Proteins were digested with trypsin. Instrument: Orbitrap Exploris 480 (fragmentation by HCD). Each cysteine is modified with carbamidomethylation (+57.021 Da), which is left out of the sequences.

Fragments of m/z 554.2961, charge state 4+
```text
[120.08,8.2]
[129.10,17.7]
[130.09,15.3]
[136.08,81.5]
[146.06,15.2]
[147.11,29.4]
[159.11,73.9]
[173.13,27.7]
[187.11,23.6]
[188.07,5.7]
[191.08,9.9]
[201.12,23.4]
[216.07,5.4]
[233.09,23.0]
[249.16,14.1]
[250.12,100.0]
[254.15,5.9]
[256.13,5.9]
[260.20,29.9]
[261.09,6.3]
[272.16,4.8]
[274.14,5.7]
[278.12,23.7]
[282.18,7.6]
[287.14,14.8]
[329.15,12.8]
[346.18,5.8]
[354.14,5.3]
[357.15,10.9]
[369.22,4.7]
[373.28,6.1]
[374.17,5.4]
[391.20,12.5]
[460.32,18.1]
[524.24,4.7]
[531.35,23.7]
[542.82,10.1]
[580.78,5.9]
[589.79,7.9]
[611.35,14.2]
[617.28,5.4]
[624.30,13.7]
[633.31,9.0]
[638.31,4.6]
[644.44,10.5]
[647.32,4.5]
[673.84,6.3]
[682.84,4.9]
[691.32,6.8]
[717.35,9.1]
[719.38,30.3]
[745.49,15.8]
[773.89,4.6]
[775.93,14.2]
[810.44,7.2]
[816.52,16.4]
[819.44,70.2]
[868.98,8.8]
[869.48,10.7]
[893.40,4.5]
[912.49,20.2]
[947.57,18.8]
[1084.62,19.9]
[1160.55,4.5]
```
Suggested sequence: NYLSVSLSEHHMATLASIIK [99%]
Theoretical neutral mass: 2213.1514 Da; Mass error: +1.7 ppm; Intensity explained: 78%
Fragment annotation: 250.12 a(2); 136.08 Imm-Y; 159.11 internal SV-CO; 819.44 y(15)++; 719.38 y(13)++; 260.20 y(2); 147.11 y(1); 173.13 internal LS-CO; 278.12 b(2); 531.35 y(5); 187.11 internal SV; 201.12 internal LS; 912.49 y(17)++; 1084.62 y(10); 947.57 y(9); 460.32 y(4); 129.10 y(1)-H2O; 816.52 y(8); 745.49 y(7); 130.09 y(1)-NH3; 611.35 y(11)++; 775.93 y(14)++; 391.20 b(3); 869.48 y(16)++ iso1; 644.44 y(6); 542.82 y(10)++; 868.98 y(16)++; 810.44 y(15)-H2O++; 691.32 b(12)-NH3++; 261.09 b(2)-NH3; 373.28 y(3); 256.13 internal SVS-H2O; 254.15 internal LAS-H2O; 274.14 internal SVS; 374.17 b(3)-NH3; 354.14 internal SEH; 272.16 internal LAS